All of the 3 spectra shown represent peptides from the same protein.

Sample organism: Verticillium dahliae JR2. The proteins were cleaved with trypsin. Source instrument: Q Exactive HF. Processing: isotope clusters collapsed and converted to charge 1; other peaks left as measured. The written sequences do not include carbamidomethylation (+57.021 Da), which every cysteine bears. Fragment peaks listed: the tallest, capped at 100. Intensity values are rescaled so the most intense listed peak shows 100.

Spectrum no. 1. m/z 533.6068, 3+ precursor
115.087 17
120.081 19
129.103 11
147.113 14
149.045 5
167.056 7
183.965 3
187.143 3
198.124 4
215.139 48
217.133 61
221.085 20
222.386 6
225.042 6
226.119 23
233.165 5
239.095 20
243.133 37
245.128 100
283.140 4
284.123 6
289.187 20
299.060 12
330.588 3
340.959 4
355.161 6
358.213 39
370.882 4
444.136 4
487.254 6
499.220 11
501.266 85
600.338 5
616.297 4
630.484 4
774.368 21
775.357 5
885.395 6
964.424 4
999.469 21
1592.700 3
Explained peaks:
147.11	y1
289.19	y3
501.27	y5
616.30	y6
774.37	y8
999.47	y10
243.13	b2
487.25	b4
600.34	b5
129.10	y1-H2O
885.40	y9-NH3
215.14	a2
198.12	PQ-CO internal
217.13	PF-CO internal
226.12	PQ internal
245.13	PF internal
283.14	PQG internal
284.12	PDA internal
355.16	PDAA internal
358.21	PFL internal
120.08	Imm-F
Matches:
* IEPFLPQGTDPDAAK (very strong, 99%)

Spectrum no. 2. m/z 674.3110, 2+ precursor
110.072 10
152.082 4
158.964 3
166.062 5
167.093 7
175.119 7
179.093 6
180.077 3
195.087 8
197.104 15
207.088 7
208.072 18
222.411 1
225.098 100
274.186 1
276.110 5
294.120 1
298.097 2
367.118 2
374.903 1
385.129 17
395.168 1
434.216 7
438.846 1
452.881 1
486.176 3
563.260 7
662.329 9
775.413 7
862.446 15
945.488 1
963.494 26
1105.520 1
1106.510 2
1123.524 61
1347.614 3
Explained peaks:
175.12	y1
274.19	y2
434.22	y3
563.26	y4
662.33	y5
775.41	y6
862.45	y7
963.49	y8
1123.52	y9
225.10	b2
385.13	b3
486.18	b4
945.49	y8-H2O
1105.52	y9-H2O
207.09	b2-H2O
367.12	b3-H2O
197.10	a2
1347.61	precursor
298.10	HC internal
110.07	Imm-H
Matches:
* SHCTSLVECVR (very strong, 99%)

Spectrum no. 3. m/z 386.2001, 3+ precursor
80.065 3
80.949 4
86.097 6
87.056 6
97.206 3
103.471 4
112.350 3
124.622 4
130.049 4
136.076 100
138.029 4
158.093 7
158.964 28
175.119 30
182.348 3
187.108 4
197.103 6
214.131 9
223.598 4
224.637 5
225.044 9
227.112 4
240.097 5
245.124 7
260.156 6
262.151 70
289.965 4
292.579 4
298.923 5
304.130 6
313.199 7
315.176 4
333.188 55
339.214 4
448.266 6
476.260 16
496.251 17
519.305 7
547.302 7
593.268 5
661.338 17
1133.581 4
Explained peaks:
175.12	y1
262.15	y2
333.19	y3
496.25	y4
214.13	b2
313.20	b3
476.26	b4
547.30	b5
661.34	b6
158.09	y1-NH3
245.12	y2-NH3
315.18	y3-H2O
593.27	y5-NH3
197.10	b2-NH3
448.27	a4
519.31	a5
87.06	Imm-N
136.08	Imm-Y
Matches:
* GRVYANYASR (very strong, 99%)

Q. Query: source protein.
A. RFX-type winged-helix domain-containing protein (BJF96_g1402, A0A2J8E2X3).

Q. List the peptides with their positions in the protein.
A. GRVYANYASR (212-221), IEPFLPQGTDPDAAK (380-394), SHCTSLVECVR (402-412).

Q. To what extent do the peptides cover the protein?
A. 36 of the 795 residues, or 5%.